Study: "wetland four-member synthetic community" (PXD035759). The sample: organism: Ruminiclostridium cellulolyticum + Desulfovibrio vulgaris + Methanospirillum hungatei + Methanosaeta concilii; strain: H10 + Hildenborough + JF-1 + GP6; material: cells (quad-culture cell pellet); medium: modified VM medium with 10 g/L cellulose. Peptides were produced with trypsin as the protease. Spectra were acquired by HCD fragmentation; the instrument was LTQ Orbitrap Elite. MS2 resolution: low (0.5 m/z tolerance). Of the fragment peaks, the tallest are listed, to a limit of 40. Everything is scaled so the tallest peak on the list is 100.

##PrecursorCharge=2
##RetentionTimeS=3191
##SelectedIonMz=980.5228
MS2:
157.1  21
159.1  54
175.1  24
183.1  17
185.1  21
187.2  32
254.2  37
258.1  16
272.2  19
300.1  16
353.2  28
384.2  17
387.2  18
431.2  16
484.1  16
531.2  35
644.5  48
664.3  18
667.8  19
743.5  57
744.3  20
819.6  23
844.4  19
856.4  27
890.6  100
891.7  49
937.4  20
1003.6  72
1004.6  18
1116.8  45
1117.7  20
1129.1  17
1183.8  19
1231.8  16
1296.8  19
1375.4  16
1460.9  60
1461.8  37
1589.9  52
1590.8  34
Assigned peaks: y1 = 175.1, y4 = 531.2, y5 = 644.5, y6 = 743.5, y7 = 890.6, y8 = 1003.6, y9 = 1116.8, y10 = 1231.8, y12 = 1460.9, y13 = 1589.9, b2 = 185.1, b3 = 272.2, b8 = 844.4, b3-H2O = 254.2, b4-H2O = 353.2, y1-H2O or a2 = 157.1, y6+i = 744.3, y7+i = 891.7, y8+i = 1004.6, y9+i = 1117.7, y12+i = 1461.8, y13+i = 1590.8
Candidates:
1. ALSVEDNDLLFVLNELR - high
PTMs: none | Chemical formula: C87H142N22O29 | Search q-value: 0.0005 | Source protein: Division initiation protein (Ccel_0570, B8I727) | Residues the ladder does not order: A1-L2, D6-N7, N14-L16